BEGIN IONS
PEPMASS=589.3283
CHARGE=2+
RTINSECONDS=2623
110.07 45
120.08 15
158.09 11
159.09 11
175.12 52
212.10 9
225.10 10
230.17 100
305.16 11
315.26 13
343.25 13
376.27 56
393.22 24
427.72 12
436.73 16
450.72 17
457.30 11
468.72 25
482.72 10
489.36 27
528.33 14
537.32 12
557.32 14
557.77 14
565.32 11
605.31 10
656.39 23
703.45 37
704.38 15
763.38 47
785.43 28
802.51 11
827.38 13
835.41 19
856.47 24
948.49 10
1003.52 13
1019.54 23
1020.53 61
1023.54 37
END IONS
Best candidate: (tmt)-LNAQEAFR 99%
Formula: C49[13C]4H85N14[15N]O15
Calculated mass: 1176.6454 Da
Precursor mass error: -2.9 ppm
Backbone bonds with an ion: 7 of 7
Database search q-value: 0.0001
From protein: Integrin beta-8 (Itgb8, Q0VBD0)
Protein positions: 757-764
Order not shown by the fragments: none
What each peak is: 175.12 y1; 393.22 y3; 835.41 y7; 343.25 b1; 457.30 b2; 528.33 b3; 656.39 b4; 785.43 b5; 856.47 b6; 158.09 y1-NH3; 305.16 y2-NH3; 315.26 a1; 120.08 imm. F; 230.17 whole tag

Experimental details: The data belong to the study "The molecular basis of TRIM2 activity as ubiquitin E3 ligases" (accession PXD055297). The study's record names Homo sapiens and Mus musculus. Peptides were generated by digestion with trypsin. For these spectra the fragmentation method was HCD.